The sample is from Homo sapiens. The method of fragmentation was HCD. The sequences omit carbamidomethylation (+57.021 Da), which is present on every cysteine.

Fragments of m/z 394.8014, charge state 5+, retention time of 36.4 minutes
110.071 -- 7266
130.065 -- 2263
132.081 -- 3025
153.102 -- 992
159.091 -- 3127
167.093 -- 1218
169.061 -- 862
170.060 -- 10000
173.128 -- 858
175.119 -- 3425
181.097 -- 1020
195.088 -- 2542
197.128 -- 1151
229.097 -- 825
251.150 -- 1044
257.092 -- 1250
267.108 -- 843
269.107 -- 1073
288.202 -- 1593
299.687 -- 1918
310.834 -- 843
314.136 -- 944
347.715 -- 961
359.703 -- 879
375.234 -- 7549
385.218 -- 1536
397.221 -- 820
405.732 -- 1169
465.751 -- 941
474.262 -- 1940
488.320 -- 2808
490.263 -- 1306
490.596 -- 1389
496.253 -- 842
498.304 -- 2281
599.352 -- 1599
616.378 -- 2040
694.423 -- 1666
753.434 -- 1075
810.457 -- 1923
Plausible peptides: {"WSPMHEAAIHGHQLSLR": "99%"}
PTMs: none; Precursor error: -1.8 ppm; Cleavages seen: 9 of 16; Source protein: Ankyrin repeat and SOCS box protein 9 (ASB9, Q96DX5); Precursor neutral mass: 1968.971 Da
Interpreted peaks:
375.234 → y3+
110.071 → immonium H
175.119 → y1+
159.091 → immonium W
488.320 → y4+
195.088 → int(HG)
616.378 → y5+
474.262 → y8++
810.457 → y7+
299.687 → y5-H2O++
599.352 → y5-NH3+
288.202 → y2+
490.596 → y13+++ isotope
490.263 → y13+++
167.093 → int(HG-CO)
405.732 → y7++
753.434 → y6+
269.107 → int(MH)
251.150 → int(IH)
465.751 → y8-NH3++
267.108 → int(HE)
397.221 → y7-NH3++